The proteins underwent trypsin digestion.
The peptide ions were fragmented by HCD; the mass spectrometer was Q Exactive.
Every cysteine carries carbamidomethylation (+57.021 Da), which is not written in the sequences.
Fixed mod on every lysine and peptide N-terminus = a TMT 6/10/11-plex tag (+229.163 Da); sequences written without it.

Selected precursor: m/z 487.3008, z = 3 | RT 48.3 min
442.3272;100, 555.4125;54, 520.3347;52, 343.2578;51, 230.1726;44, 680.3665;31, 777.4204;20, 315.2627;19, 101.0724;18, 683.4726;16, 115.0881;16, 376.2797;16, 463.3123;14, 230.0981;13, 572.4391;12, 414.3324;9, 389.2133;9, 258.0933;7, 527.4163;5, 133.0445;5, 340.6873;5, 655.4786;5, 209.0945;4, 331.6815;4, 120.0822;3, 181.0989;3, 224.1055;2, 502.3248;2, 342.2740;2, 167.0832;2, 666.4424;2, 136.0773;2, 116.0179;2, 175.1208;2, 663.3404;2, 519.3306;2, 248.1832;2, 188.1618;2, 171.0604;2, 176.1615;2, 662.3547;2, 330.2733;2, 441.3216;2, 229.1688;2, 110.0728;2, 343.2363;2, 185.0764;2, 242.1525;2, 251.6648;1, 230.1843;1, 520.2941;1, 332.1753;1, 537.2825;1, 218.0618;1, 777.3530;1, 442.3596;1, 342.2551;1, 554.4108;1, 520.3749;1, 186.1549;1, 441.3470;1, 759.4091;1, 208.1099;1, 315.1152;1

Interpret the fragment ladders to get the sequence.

The neutral mass of the precursor (m/z 487.3008, 3+) is 1458.881 Da.

y-ion ladder, read starting at the C-terminus, from H2O plus a proton (19.018):
y1 376.2797: +357.2619 = K(+229.16)
y2 463.3123: +87.0326 = S
y3 520.3347: +57.0224 = G
y4 680.3665: +160.0318 = C(+57.02)
y5 777.4204: +97.0539 = P
MH+ minus the last y ion: 682.47 = a gap, left open

We read the b series from the N-terminus, starting from a proton (1.007):
b1 343.2578: +342.2505 = L/I with the terminal +229.16
b2 442.3272: +99.0694 = V
b3 555.4125: +113.0853 = L/I
b4 683.4726: +128.0601 = Q

The match is the peptide IVLQPCGSK. Its calculated mass is 1458.863 Da. The ladders do not distinguish L from I.

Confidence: secure, 99%
Fragment assignments: 376.2797 (y1 +K), 463.3123 (y2 +S), 520.3347 (y3 +G), 680.3665 (y4 +C), 340.6873 (y4^2), 777.4204 (y5 +P), 389.2133 (y5^2), 343.2578 (b1 +I), 442.3272 (b2 +V), 555.4125 (b3 +L), 683.4726 (b4 +Q), 502.3248 (y3-H2O), 251.6648 (y3-H2O^2), 662.3547 (y4-H2O), 663.3404 (y4-NH3), 331.6815 (y4-H2O^2), 332.1753 (y4-NH3^2), 759.4091 (y5-H2O), 666.4424 (b4-NH3), 315.2627 (a1), 414.3324 (a2), 527.4163 (a3), 655.4786 (a4), 218.0618 (internal-CG), 230.0981 (internal-PC-CO), 242.1525 (internal-LQ), 258.0933 (internal-PC), 315.1152 (internal-PCG), 101.0724 (immonium Q), 133.0445 (immonium C(cam)), 230.1726 (whole tag)